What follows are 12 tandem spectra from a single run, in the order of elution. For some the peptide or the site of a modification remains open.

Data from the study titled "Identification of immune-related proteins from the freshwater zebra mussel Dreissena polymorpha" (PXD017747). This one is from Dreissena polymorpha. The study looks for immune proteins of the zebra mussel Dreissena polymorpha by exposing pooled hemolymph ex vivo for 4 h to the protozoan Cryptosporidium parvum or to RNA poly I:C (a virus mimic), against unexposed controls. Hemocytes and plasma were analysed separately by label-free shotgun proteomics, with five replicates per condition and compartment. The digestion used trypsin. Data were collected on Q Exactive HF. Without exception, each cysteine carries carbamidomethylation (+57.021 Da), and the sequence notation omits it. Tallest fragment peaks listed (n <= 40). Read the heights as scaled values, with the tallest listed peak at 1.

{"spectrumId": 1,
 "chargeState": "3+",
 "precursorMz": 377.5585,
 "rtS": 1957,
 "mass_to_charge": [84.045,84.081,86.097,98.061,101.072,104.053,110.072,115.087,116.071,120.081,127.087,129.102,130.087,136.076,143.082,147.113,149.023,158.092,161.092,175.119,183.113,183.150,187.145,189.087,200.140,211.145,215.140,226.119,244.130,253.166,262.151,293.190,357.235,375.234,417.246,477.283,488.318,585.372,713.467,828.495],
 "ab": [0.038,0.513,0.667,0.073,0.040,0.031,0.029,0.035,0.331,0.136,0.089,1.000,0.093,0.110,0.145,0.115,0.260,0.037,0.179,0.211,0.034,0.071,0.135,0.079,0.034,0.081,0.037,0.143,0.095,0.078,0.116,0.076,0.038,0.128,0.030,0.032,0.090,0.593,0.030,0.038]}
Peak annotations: y1 (175.119), y2 (262.151), y3 (375.234), y4 (488.318), y5 (585.372), y5^2+ (293.190), y6 (713.467), y6^2+ (357.235), y7 (828.495), b2 (189.087), y1-NH3 (158.092), a2 (161.092), Imm-K-NH3 (84.081), Imm-L/I (86.097)
First choice: STLDKPLISR selected as M+1 [high]

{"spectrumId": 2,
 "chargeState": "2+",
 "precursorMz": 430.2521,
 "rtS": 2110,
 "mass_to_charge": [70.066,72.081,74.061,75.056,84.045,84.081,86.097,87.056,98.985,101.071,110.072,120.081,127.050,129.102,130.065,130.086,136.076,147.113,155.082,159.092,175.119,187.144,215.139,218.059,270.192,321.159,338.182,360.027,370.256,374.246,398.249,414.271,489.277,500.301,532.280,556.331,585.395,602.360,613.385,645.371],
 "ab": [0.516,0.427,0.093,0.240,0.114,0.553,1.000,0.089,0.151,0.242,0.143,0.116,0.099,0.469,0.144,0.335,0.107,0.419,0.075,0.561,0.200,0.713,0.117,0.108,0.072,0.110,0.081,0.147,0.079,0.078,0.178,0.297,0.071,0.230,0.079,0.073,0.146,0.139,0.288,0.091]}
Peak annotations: no assignments
First choice: unknown

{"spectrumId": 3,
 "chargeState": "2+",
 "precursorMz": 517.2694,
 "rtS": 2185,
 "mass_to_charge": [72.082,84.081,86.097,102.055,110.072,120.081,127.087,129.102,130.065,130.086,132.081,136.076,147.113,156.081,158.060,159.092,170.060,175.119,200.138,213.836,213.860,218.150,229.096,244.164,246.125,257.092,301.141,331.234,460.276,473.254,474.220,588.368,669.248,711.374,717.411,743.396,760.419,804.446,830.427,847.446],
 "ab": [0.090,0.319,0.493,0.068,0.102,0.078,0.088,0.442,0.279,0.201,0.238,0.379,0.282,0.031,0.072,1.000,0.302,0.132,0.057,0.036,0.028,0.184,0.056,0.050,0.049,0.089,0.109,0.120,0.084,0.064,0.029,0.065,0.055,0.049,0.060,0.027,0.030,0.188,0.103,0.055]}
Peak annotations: y1 (147.113), y2 (218.150), y3 (331.234), y4 (460.276), y5 (588.368), y6 (717.411), y7 (804.446), y1-H2O (129.102), y1-NH3 (130.086), y2-H2O (200.138), int. SEKE (474.220), Imm-K-NH3 (84.081), Imm-L/I (86.097), Imm-E (102.055), Imm-W (159.092)
First choice: (carb)-WSEKEIAK [very low]; else WSEK(carb)EIAK [very low]

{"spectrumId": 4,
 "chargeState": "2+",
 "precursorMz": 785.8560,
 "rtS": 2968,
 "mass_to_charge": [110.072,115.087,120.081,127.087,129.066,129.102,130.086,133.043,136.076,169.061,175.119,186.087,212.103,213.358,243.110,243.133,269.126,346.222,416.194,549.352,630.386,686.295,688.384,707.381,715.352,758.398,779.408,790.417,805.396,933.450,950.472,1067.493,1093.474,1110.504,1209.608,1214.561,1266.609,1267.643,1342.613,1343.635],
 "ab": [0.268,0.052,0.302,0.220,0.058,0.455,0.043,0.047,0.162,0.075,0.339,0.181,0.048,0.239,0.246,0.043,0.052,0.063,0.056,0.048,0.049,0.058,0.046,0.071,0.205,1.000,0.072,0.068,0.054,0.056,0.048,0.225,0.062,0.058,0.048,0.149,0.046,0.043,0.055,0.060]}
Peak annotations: y1 (175.119), y2 (346.222), y5 (707.381), y7 (950.472), y8 (1110.504), b2 (186.087), b3 (243.110), y6-NH3 (805.396), y7-NH3 (933.450), y8-NH3 (1093.474), b2-NH3 (169.061), Imm-F (120.081), Imm-C(cam) (133.043)
First choice: GQGAFCQDDFVK(carb)R [fairly high]

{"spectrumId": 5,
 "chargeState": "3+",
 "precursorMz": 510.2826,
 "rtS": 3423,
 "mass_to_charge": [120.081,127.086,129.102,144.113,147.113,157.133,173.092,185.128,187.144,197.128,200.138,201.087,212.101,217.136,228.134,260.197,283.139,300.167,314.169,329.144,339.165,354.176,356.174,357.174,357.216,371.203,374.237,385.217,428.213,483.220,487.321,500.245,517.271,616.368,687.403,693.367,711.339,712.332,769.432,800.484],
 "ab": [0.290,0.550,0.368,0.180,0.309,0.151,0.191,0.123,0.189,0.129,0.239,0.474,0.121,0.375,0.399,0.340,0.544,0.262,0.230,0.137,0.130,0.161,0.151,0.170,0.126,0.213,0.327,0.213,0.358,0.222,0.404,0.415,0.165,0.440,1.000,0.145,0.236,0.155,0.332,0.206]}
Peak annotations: y1 (147.113), y2 (260.197), y3 (374.237), y4 (487.321), y5 (616.368), y6 (687.403), y7 (800.484), b2 (300.167), b3 (371.203), b4 (500.245), y1-H2O (129.102), y3-NH3 (357.216), b2-NH3 (283.139), b3-NH3 (354.176), b4-NH3 (483.220), b6-H2O (711.339), b6-NH3 (712.332), b6-H2O^2+ (356.174), a1 (144.113), int. LA-CO (157.133), int. AE-CO (173.092), int. LA (185.128), int. LN-CO (200.138), int. AE (201.087), int. LN (228.134), int. LAE (314.169), int. QAE (329.144), int. ELN-H2O (339.165), int. ELN (357.174), int. AELN (428.213)
First choice: K(carb)QAEQTLAELNIK [medium]; else (carb)-KQAEQTLAELNIK [very low]

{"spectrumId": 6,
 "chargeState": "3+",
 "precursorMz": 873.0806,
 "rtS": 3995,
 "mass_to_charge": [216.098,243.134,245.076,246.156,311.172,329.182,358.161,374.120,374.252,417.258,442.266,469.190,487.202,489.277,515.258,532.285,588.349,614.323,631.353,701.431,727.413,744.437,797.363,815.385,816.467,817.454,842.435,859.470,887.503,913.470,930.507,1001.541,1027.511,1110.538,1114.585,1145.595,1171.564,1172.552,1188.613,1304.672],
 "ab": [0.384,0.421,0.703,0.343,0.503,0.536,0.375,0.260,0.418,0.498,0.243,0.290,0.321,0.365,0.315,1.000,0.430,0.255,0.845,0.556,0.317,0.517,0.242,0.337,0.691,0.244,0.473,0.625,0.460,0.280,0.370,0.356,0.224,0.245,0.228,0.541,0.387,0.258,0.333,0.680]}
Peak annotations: y2 (246.156), y3 (417.258), y4 (532.285), y5 (631.353), y6 (744.437), y7 (859.470), y8 (930.507), y11 (1188.613), b3 (329.182), b4 (442.266), b7 (815.385), b10 (1172.552), y4-NH3 (515.258), y5-NH3 (614.323), y6-NH3 (727.413), y7-NH3 (842.435), y8-NH3 (913.470), y9-NH3 (1027.511), y11-NH3 (1171.564), b3-H2O (311.172), b7-H2O (797.363), int. SQ (216.098), int. LE (243.134), int. ED (245.076), int. LED (358.161), int. EDE (374.120), int. LEDE (487.202)
First choice: ISQLEDELEDEQGSNADLVDK(carb)AR [fairly high]

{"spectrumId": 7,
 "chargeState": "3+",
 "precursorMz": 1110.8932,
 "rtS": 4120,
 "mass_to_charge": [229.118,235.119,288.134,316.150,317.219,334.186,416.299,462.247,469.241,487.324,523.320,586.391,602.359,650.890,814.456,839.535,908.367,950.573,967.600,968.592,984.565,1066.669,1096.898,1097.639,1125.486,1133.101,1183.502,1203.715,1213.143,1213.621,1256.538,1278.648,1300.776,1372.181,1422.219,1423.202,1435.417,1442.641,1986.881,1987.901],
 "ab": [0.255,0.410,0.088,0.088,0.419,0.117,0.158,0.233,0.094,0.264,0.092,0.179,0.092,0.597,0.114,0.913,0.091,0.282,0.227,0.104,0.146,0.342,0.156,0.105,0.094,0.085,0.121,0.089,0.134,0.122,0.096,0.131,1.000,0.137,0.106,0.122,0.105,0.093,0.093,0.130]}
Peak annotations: no assignments
First choice: no peptide assigned

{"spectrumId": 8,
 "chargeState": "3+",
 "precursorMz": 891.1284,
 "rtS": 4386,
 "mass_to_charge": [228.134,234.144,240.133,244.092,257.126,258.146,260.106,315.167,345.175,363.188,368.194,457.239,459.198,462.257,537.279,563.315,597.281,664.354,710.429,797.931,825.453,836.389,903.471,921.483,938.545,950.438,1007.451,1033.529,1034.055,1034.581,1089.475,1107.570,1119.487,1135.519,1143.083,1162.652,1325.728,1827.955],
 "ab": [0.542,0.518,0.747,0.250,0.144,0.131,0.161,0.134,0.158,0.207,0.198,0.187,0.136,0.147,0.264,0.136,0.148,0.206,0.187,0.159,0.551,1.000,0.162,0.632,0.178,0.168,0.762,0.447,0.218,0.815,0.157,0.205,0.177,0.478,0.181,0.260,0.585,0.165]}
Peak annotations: y2 (234.144), y3 (363.188), y4 (462.257), y6 (664.354), y9 (921.483), y10 (1034.581), y11 (1162.652), y12 (1325.728), y20^2+ (1107.570), y21^2+ (1143.083), b3 (258.146), b5 (457.239), y3-H2O (345.175), y9-H2O (903.471), y19-NH3^2+ (1033.529), b3-H2O (240.133), b4-H2O (368.194), int. VQ (228.134), int. QQ (257.126), int. MQ (260.106), int. SVQ (315.167), int. QAMQ (459.198)
First choice: ASVQAMQQTSAEIYKLGSLTTVESK selected as M+1 [fairly high]

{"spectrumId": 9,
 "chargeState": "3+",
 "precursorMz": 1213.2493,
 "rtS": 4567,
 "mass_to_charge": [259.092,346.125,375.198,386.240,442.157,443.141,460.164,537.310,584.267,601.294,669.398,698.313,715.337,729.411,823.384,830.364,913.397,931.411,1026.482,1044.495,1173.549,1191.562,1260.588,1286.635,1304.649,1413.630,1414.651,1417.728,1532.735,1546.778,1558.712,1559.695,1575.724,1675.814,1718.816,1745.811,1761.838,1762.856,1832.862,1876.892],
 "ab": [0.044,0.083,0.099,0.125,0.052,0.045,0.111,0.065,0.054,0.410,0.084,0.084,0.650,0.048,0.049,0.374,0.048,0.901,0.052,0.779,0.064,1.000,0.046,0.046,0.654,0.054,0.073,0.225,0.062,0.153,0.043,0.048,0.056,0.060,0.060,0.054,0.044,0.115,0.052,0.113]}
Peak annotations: y3 (375.198), y5 (601.294), y6 (715.337), y7 (830.364), y8 (931.411), y9 (1044.495), y10 (1191.562), y11 (1304.649), y12 (1417.728), y13 (1546.778), y14 (1675.814), y15 (1762.856), y16 (1876.892), b3 (386.240), b6 (729.411), b13 (1575.724), b15 (1761.838), y5-NH3 (584.267), y6-NH3 (698.313), y8-H2O (913.397), y9-H2O (1026.482), y10-H2O (1173.549), y11-H2O (1286.635), y15-NH3 (1745.811), b13-NH3 (1558.712), int. EE (259.092), int. SEE (346.125), int. NSEE (460.164)
First choice: TIK(carb)TEIEKNCEADSVNSEEILFLTDNPEEAR [fairly high]

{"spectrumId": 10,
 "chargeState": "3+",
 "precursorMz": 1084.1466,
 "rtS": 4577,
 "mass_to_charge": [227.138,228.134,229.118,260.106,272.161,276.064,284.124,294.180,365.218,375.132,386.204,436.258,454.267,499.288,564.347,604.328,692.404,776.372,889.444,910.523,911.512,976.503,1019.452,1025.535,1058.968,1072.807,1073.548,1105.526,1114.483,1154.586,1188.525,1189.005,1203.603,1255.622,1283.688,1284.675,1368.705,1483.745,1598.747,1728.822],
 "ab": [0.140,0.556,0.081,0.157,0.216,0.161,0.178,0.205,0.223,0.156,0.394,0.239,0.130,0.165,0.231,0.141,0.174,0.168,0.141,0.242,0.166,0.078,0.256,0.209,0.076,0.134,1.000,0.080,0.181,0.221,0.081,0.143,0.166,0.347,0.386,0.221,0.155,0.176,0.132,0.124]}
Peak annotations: y2 (294.180), y3 (365.218), y4 (436.258), y5 (564.347), y6 (692.404), y8 (910.523), y9 (1025.535), y10 (1154.586), y11 (1255.622), y12 (1368.705), y13 (1483.745), y14 (1598.747), y18^2+ (1058.968), y20^2+ (1188.525), b3 (272.161), b4 (386.204), b5 (499.288), b10-H2O (1114.483), int. LN (228.134), int. ID (229.118), int. CV (260.106), int. DC (276.064), int. DCV (375.132)
First choice: SALNIDCVMQCNDEDDLTEDAFQKAAFK selected as M+2 [fairly high]

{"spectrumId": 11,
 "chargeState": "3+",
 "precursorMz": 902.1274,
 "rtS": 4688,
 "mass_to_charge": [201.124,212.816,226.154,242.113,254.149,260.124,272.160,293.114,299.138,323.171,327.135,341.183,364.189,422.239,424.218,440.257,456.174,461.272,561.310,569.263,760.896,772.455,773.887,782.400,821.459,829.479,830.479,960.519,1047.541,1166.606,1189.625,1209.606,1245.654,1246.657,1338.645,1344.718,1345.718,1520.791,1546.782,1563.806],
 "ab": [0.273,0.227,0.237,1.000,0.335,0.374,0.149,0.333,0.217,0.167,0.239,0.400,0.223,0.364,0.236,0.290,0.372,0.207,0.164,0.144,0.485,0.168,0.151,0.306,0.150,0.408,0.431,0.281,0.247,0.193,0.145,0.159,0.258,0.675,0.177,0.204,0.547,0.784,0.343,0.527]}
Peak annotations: y4 (561.310), y6 (821.459), y9 (1209.606), y10 (1338.645), y12 (1563.806), y12^2+ (782.400), b3 (260.124), y12-NH3 (1546.782), y12-NH3^2+ (773.887), b3-H2O (242.113), int. AIS-H2O (254.149), int. AIS (272.160), int. SLY (364.189), int. YYE (456.174), int. LYYE (569.263)
First choice: STAISLYYEIPKEDLCFIK(carb)QSR [very low]

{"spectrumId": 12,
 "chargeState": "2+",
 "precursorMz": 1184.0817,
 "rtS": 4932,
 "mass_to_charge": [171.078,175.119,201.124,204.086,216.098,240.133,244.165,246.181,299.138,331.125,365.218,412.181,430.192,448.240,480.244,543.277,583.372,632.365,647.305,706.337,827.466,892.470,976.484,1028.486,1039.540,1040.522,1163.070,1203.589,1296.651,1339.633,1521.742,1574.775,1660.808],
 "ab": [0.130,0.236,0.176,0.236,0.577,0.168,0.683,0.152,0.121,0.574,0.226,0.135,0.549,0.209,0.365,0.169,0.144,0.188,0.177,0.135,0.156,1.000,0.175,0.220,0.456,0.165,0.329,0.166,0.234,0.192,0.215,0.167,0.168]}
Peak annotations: y2 (246.181), y4 (448.240), y6 (632.365), y8 (892.470), y9 (1039.540), y15 (1660.808), b2 (216.098), b3 (331.125), b4 (430.192), b5 (543.277), b6 (706.337), b4-H2O (412.181), int. IS (201.124), int. PYAISD (647.305)
First choice: NTDVLYSAATQYFPYAISDVK selected as M+1 [high]